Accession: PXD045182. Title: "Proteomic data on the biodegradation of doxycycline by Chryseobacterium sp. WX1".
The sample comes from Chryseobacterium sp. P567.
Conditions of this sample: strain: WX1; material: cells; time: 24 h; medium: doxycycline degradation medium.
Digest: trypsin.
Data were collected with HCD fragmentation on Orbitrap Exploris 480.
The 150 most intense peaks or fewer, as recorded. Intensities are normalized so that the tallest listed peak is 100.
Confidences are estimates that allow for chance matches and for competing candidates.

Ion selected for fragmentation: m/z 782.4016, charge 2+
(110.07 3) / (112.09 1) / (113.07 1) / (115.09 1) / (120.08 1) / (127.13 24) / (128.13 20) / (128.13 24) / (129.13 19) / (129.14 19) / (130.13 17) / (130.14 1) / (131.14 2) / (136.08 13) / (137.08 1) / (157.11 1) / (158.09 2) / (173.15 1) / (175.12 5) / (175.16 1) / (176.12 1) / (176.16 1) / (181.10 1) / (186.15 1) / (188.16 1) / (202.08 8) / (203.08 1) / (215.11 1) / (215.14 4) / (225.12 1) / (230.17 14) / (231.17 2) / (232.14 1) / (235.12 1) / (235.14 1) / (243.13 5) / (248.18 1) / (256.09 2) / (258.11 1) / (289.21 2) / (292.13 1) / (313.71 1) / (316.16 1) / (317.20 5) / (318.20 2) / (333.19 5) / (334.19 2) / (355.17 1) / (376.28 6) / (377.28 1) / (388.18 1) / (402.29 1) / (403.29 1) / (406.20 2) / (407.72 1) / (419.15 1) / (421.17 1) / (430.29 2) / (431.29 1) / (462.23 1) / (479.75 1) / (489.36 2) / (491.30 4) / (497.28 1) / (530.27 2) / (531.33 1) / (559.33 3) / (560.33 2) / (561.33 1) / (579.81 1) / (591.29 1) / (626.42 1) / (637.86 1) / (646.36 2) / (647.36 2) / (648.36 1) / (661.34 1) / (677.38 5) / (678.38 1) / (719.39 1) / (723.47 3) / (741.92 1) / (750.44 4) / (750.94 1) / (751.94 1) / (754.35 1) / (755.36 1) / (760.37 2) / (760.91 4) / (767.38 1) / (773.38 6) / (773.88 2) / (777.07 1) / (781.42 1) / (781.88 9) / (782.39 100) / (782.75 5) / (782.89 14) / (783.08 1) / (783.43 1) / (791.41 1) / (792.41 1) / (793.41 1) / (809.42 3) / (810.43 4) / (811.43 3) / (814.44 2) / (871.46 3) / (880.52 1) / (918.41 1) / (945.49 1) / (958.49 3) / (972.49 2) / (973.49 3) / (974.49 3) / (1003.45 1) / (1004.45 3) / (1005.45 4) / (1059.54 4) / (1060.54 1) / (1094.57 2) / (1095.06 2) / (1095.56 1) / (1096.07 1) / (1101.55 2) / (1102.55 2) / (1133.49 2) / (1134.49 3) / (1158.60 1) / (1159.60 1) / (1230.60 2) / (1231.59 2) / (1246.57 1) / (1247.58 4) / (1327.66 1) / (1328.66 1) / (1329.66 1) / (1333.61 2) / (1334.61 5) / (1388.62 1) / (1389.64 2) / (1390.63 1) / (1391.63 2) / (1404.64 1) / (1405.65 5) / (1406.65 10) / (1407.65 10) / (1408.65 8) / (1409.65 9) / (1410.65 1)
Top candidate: ELYVTSGHWDK(+229.16), 0.99
Modified residues: a TMT 6/10/11-plex tag on K11
Formula: C69[13C]4H107N16[15N]O21
Matched intensity: 37%
Precursor neutral mass: 1562.789 Da
Residues the ladder does not order: E1-L2
Assigned peaks: 110.07 is Imm-H; 127.13 is reporter ion; 128.13 is reporter ion; 128.13 is reporter ion; 129.13 is reporter ion; 129.14 is reporter ion; 130.13 is reporter ion; 130.14 is reporter ion; 131.14 is reporter ion; 136.08 is Imm-Y; 137.08 is Imm-Y isotope; 215.14 is a(2); 225.12 is b(2)-H2O; 230.17 is whole tag; 231.17 is whole tag isotope; 243.13 is b(2); 376.28 is y(1); 377.28 is y(1) isotope; 388.18 is b(3)-H2O; 406.20 is b(3); 479.75 is y(6)++; 491.30 is y(2); 530.27 is y(7)++; 579.81 is y(8)++; 661.34 is y(9)++; 677.38 is y(3); 678.38 is y(3) isotope; 814.44 is y(4); 871.46 is y(5); 958.49 is y(6); 1059.54 is y(7); 1060.54 is y(7) isotope; 1158.60 is y(8); 1159.60 is y(8) isotope